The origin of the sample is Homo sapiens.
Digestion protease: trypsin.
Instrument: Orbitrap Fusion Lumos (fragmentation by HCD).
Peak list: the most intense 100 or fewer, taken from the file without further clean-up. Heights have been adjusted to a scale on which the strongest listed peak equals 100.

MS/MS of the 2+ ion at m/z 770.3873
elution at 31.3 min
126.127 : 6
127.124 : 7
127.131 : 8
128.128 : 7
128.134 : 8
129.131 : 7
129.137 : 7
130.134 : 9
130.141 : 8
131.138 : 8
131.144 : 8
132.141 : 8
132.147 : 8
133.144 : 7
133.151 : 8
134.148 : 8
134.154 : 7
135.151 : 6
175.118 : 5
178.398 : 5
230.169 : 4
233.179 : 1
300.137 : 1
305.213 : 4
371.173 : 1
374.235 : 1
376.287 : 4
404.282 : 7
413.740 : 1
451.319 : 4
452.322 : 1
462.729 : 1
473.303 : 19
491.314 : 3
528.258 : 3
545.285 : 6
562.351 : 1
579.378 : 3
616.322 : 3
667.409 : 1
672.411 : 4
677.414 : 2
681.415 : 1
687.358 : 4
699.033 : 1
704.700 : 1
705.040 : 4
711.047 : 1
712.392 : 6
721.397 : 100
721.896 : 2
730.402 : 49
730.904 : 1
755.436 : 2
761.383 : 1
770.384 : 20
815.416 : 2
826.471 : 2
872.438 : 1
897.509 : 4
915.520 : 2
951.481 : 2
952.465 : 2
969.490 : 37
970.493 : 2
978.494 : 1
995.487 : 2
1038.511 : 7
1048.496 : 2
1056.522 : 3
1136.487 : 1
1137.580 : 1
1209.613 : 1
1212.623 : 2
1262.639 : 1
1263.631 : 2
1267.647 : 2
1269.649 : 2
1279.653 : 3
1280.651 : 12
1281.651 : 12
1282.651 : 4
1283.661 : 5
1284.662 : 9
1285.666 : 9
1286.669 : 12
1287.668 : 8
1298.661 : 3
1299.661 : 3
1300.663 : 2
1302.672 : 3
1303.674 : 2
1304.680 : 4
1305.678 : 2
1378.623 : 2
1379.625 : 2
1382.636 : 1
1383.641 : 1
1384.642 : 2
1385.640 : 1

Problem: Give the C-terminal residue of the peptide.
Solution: The residue is arginine (R).

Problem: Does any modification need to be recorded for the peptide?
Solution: Yes, it has a TMTpro tag on the N-terminus and phosphorylation on S2.

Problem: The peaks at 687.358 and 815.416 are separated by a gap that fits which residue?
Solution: It works out to 128.058, which fits glutamine (Q) (residue mass 128.059).

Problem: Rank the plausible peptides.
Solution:
  [+304.2071]-VS[+79.9663]PGQAAPAMAR, probability 99%

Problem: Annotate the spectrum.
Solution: precursor-H3PO4^2 (721.397) | y10 (969.490) | precursor^2 (770.384) | b2-H3PO4 (473.303) | reporter ion (130.134) | reporter ion (128.134) | reporter ion (132.147) | reporter ion (131.144) | reporter ion (127.131) | reporter ion (130.141) | reporter ion (133.151) | reporter ion (131.138) | reporter ion (134.148) | reporter ion (132.141) | reporter ion (129.137) | reporter ion (133.144) | reporter ion (134.154) | y11-H3PO4 (1038.511) | reporter ion (129.131) | reporter ion (127.124) | b1 (404.282) | reporter ion (128.128) | reporter ion (135.151) | reporter ion (126.127) | y5 (545.285) | y1 (175.118) | b7-H3PO4 (897.509) | intact tag (305.213) | a1 (376.287) | y7 (687.358) | y6 (616.322) | y5-NH3 (528.258) | y8 (815.416) | precursor-H3PO4^2 M+1 (721.896) | b5-H3PO4 (755.436) | b7 (995.487) | y10 M+1 (970.493) | y10-NH3 (952.465) | b6-H3PO4 (826.471) | y9 (872.438) | y11 (1136.487) | precursor-H2O^2 (761.383) | int. APAM (371.173) | int. PAM (300.137)

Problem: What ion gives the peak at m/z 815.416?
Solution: m/z 815.416 represents y8, namely the last 8 residues (QAAPAMAR), charge 1+.

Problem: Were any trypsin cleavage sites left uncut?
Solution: No missed cleavages.

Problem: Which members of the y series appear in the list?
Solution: y1, y5, y6, y7, y8, y9, y10 and y11.

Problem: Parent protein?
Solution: Tonsoku-like protein (TONSL, Q96HA7), residues 718 to 729.